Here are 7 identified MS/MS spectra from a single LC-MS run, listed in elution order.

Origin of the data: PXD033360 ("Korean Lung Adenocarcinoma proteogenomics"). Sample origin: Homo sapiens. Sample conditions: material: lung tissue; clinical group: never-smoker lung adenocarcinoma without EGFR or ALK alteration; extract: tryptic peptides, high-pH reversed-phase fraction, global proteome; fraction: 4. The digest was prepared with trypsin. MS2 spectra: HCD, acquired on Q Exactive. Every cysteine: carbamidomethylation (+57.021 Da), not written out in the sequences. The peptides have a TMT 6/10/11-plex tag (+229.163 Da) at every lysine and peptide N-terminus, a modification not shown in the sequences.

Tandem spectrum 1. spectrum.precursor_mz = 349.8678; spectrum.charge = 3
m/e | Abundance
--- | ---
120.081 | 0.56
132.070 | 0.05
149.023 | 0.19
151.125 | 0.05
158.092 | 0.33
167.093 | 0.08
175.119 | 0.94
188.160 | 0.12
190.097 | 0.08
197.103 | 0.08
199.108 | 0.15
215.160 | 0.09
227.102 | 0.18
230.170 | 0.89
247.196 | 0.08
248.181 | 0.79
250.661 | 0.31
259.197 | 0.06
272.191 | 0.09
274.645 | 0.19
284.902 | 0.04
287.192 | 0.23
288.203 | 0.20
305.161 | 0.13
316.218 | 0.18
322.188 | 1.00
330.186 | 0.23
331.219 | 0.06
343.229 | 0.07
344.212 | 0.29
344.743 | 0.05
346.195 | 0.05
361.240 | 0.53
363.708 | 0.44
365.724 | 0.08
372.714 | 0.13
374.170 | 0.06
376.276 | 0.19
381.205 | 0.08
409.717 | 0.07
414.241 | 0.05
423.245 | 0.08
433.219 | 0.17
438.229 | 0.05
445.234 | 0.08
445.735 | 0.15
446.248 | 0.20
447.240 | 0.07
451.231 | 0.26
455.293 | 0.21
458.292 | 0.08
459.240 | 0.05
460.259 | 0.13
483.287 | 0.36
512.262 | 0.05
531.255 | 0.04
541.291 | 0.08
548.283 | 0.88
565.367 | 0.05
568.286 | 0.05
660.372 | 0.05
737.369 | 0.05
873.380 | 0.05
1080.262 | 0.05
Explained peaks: y2 = 322.188 | y1 = 175.119 | intact tag = 230.170 | y4 = 548.283 | immonium F = 120.081 | b5++ = 363.708 | b3-NH3 = 483.287 | y1-NH3 = 158.092 | b3++ = 250.661 | b2 = 344.212 | y3 = 451.231 | b1 = 287.192 | y4++ = 274.645 | a2 = 316.218 | internal PE = 227.102 | y3-H2O = 433.219 | internal PE-CO = 199.108 | y2-NH3 = 305.161 | y6++ = 381.205 | internal PEF = 374.170 | a1 = 259.197 | y4-NH3 = 531.255
Best match: GGRPEFR
P(correct): 99%
Runners-up: none

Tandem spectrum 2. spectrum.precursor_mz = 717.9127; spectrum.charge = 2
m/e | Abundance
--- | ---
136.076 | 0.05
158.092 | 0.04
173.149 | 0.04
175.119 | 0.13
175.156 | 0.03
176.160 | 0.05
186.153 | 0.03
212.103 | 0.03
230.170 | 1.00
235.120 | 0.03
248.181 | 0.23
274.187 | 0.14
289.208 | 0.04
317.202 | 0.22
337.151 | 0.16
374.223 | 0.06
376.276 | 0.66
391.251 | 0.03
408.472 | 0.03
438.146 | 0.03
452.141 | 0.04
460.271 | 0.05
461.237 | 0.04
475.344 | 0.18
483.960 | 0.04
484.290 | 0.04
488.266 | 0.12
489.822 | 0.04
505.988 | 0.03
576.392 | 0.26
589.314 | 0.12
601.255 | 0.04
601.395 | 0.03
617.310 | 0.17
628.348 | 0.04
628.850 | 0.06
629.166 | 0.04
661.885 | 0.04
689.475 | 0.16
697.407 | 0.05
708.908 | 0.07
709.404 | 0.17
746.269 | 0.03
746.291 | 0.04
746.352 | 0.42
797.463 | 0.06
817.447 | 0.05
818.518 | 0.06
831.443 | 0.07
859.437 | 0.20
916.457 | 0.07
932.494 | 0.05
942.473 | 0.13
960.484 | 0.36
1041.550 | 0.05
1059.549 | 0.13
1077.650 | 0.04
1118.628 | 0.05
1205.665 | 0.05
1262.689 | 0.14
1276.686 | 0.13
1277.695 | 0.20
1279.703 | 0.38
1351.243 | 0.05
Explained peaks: intact tag = 230.170 | y1 = 376.276 | b5 = 746.352 | b7 = 960.484 | y3 = 576.392 | b1 = 317.202 | b6 = 859.437 | y2 = 475.344 | b4 = 617.310 | precursor-NH3++ = 709.404 | y4 = 689.475 | b8 = 1059.549 | b7-H2O = 942.473 | a4 = 589.314 | b3 = 488.266 | precursor-H2O++ = 708.908 | a6 = 831.443 | y5 = 818.518 | b2 = 374.223 | a3 = 460.271 | b8-H2O = 1041.550 | a7 = 932.494 | y8 = 1118.628 | a1 = 289.208
Best match: SGNEELTVK
P(correct): 99%
Runners-up: none

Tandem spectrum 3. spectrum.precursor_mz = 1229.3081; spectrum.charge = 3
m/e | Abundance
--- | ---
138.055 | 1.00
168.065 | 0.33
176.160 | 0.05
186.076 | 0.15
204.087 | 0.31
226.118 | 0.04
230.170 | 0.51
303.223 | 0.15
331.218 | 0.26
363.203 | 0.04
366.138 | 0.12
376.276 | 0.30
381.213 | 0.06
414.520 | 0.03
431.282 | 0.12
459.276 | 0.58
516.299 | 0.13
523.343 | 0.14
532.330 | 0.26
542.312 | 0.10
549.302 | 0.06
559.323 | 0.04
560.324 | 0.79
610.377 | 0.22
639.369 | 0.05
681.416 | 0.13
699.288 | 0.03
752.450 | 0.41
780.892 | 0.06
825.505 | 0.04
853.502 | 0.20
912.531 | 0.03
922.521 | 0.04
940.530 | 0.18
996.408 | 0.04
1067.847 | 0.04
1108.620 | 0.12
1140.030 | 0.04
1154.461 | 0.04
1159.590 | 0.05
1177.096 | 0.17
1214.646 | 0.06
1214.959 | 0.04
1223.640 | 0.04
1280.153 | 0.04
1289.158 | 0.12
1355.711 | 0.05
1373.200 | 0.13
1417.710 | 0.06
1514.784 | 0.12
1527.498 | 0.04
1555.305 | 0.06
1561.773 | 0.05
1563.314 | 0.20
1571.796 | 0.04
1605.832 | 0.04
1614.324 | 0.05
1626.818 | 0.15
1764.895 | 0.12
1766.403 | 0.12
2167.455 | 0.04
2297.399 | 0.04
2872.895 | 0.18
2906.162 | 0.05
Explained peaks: b3 = 560.324 | b2 = 459.276 | intact tag = 230.170 | y5 = 752.450 | y1 = 376.276 | a3 = 532.330 | b1 = 331.218 | y3 = 610.377 | y27++ = 1563.314 | b6 = 853.502 | b7 = 940.530 | a1 = 303.223 | y13 = 1626.818 | y2 = 523.343 | y23++ = 1373.200 | y4 = 681.416 | a2 = 431.282 | b9 = 1108.620 | y21++ = 1289.158 | y26++ = 1514.784 | b3-H2O = 542.312 | internal PPVS = 381.213 | internal PPVSPA = 549.302 | b4-H2O = 639.369 | y8 = 1159.590 | y10 = 1355.711 | b7-H2O = 922.521 | a6 = 825.505 | y21-H2O++ = 1280.153 | internal PQ = 226.118 | a7 = 912.531
Best match: TQTPPVSPAPQPTEERLPSSPVYEDAASFK with an M+1 precursor
P(correct): 99%
Runners-up: none

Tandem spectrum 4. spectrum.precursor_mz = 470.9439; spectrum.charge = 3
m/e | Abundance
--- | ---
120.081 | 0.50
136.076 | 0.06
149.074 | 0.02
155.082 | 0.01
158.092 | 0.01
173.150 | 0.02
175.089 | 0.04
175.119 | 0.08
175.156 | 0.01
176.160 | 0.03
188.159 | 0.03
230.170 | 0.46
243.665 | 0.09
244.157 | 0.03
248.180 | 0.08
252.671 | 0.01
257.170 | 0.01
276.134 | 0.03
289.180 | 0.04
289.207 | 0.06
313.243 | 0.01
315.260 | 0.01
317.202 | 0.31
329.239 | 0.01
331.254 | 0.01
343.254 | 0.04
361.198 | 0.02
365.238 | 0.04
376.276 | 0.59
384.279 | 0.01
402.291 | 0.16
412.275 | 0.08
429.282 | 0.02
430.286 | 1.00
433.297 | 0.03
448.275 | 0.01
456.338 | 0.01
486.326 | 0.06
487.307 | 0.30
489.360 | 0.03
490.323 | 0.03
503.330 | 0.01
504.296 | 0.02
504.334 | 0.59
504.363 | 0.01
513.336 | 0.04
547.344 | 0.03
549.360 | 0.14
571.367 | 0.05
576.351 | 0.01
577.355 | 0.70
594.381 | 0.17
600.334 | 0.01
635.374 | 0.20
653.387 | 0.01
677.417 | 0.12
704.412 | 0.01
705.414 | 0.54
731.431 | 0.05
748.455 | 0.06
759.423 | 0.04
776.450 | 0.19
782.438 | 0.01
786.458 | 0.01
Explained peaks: b2 = 430.286 | b3 = 577.355 | y2 = 504.334 | y1 = 376.276 | b4 = 705.414 | immonium F = 120.081 | intact tag = 230.170 | b1 = 317.202 | y2-NH3 = 487.307 | y3 = 635.374 | b5 = 776.450 | a2 = 402.291 | a3 = 549.360 | a4 = 677.417 | b2-H2O = 412.275 | a5 = 748.455 | a1 = 289.207 | y2-H2O = 486.326 | b5-NH3 = 759.423 | internal FQ = 276.134 | y2-NH3++ = 244.157 | y2++ = 252.671
Best match: SLFQAMQK
P(correct): 99%
Runners-up: none

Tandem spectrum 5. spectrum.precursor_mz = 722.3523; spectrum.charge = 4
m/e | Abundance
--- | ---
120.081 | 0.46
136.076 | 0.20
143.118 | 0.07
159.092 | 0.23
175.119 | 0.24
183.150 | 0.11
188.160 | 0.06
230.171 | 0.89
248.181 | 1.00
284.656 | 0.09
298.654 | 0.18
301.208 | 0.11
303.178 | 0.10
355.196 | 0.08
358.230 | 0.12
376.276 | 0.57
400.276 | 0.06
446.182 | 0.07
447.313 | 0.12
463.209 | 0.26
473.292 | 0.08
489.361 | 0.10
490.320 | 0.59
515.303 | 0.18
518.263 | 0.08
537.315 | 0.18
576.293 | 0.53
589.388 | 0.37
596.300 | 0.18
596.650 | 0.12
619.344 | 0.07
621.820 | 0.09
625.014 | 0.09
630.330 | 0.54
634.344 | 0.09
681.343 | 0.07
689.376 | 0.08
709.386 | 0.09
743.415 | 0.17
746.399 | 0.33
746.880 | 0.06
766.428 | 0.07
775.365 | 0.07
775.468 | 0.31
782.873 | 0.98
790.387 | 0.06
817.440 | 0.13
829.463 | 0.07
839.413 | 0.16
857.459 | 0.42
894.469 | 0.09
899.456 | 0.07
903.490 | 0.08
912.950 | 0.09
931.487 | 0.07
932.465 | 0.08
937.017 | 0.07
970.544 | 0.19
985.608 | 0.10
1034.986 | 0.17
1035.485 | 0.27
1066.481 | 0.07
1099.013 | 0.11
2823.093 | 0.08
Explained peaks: b11++ = 782.873 | intact tag = 230.171 | y4 = 576.293 | immonium F = 120.081 | y6 = 746.399 | b15++ isotope = 1035.485 | y3 = 463.209 | y1 = 175.119 | immonium Y = 136.076 | b15++ = 1034.986 | b12++ = 839.413 | y7 = 817.440 | b1 = 358.230 | b17++ = 1099.013 | y2 = 303.178 | b13++ = 912.950 | y8 = 932.465 | b2 = 518.263 | y5 = 689.376 | y3-NH3 = 446.182 | b7 = 1066.481 | b4 = 775.365
Best match: QCQEGAYLRNDIFEDAGILCQR with an M+1 precursor
P(correct): 99%
Runners-up: none

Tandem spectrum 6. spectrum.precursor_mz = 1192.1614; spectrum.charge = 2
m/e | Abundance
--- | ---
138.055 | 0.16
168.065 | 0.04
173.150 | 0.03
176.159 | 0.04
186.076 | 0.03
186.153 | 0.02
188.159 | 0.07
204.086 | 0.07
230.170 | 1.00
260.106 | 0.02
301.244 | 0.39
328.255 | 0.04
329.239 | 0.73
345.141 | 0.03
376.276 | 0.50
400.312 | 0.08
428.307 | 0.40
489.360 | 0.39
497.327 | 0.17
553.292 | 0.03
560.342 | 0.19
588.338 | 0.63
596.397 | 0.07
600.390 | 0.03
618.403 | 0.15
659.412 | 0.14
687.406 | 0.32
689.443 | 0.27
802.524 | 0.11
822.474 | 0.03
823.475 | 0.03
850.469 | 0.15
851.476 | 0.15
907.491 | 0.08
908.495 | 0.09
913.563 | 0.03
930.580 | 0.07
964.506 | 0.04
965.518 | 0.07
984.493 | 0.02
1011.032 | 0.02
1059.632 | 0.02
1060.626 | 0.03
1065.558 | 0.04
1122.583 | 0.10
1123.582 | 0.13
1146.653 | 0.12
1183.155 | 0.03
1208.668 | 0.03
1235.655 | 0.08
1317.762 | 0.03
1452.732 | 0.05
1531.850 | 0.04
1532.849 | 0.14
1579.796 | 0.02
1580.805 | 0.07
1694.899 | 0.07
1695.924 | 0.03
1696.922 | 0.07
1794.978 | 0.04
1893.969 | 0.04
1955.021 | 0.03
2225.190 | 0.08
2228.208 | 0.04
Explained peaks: intact tag = 230.170 | b1 = 329.239 | b3 = 588.338 | y1 = 376.276 | b2 = 428.307 | a1 = 301.244 | y2 = 489.360 | b4 = 687.406 | y4 = 689.443 | a3 = 560.342 | y3 = 618.403 | b5 isotope = 851.476 | b5 = 850.469 | a4 = 659.412 | y13 isotope = 1532.849 | b9 isotope = 1123.582 | y8 = 1146.653 | y5 = 802.524 | b9 = 1122.583 | b6 isotope = 908.495 | b6 = 907.491 | a2 = 400.312 | b10 = 1235.655 | b13 isotope = 1580.805 | y6 = 930.580 | b7 isotope = 965.518 | y13 = 1531.850 | b8 = 1065.558 | b7 = 964.506 | a5 isotope = 823.475 | y6-NH3 = 913.563 | y7 isotope = 1060.626 | a5 = 822.474 | y3-H2O = 600.390 | internal SEQ = 345.141 | b13 = 1579.796 | internal VC = 260.106 | y7 = 1059.632
Best match: VVCVYGGTGISEQIAELK with an M+2 precursor
P(correct): 99%
Runners-up: none

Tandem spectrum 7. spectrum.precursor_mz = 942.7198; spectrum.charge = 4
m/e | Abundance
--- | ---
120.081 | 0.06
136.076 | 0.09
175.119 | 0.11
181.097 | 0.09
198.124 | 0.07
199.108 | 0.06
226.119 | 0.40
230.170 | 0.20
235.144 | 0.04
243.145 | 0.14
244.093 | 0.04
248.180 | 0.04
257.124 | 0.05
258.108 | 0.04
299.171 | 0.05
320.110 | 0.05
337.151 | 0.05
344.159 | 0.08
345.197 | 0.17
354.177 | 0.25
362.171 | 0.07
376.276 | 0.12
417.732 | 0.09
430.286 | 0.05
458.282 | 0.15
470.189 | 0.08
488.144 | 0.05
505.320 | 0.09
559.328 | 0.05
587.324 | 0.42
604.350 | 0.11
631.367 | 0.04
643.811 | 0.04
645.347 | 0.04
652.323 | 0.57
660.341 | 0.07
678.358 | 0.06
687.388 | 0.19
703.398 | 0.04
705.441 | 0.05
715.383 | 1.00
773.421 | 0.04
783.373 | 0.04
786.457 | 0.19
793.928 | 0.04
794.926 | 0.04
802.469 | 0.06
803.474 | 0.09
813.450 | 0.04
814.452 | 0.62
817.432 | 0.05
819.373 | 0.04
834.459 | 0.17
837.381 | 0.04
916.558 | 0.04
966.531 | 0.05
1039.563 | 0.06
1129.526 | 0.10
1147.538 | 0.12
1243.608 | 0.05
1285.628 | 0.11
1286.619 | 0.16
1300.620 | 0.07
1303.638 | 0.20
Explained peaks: b4 = 715.383 | b5 = 814.452 | y11++ = 652.323 | b3 = 587.324 | internal PQ = 226.119 | internal PQQ = 354.177 | intact tag = 230.170 | y11 = 1303.638 | a5 = 786.457 | a4 = 687.388 | y7 = 834.459 | b1 = 345.197 | y11-NH3 = 1286.619 | b2 = 458.282 | y1 = 175.119 | y11-H2O = 1285.628 | immonium Y = 136.076 | internal PT-H2O = 181.097 | y7++ = 417.732 | internal DPQE = 470.189 | internal PTY-H2O = 344.159 | internal PTY = 362.171 | internal PQ-CO = 198.124 | y22++ = 1300.620 | b7 = 1039.563 | internal PT = 199.108 | immonium F = 120.081 | internal QQ = 257.124 | y7-NH3 = 817.432 | a2 = 430.286 | internal VQA = 299.171 | a3 = 559.328 | y11-NH3++ = 643.811 | y13++ = 783.373 | internal EQ = 258.108 | y5-NH3 = 631.367
Best match: DIEQVPQQPTYVQALFDFDPQEDGELGFRR with an M+1 precursor
P(correct): 90%
Runners-up: none